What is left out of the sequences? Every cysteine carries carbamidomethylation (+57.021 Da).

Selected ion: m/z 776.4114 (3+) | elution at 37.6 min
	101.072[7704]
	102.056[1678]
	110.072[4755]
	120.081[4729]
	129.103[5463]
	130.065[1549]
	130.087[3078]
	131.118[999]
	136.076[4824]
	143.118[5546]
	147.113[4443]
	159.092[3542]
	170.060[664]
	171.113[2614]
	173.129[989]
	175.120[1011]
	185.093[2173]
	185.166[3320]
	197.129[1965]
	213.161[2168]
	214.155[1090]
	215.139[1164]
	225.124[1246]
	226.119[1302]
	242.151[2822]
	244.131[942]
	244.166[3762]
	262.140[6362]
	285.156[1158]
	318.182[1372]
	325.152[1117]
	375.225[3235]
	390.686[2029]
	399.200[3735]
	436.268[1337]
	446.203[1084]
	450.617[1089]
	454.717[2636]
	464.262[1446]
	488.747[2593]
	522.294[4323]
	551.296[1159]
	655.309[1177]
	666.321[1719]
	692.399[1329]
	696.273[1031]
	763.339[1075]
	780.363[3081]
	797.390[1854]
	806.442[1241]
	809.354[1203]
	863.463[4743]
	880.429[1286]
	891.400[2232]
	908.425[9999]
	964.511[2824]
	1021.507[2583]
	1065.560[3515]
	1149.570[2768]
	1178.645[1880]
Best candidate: VLNHSDNQLQLTTGNGLFIDK
Est. probability: 0.99
Mods: none; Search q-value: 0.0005; Precursor neutral mass: 2326.212 Da
Identified fragments:
101.072  Q immonium
110.072  H immonium
120.081  F immonium
129.103  y1-H2O
130.087  y1-NH3
143.118  internal GL-CO
147.113  y1
171.113  internal GL
185.166  a2
197.129  internal LT-H2O
213.161  b2
214.155  internal QL-CO
215.139  internal LT
242.151  internal QL
244.131  y2-H2O
262.140  y2
285.156  internal NGL
318.182  internal GLF
325.152  b6-NH3++
375.225  y3
390.686  b7++
436.268  a4
446.203  b8-NH3++
454.717  b8++
464.262  b4
522.294  y4
551.296  b5
666.321  b6
692.399  y6
763.339  b7-NH3
780.363  b7
806.442  y7
863.463  y8
880.429  a8
891.400  b8-NH3
908.425  b8
964.511  y9
1021.507  b9
1065.560  y10
1149.570  b10
1178.645  y11

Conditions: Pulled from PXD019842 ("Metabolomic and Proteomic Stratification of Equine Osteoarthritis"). The sample derives from Equus caballus. Conditions of this sample: material: synovial fluid; extract: native (no depletion). The protein sample was treated with trypsin for digestion. MS used: Q Exactive.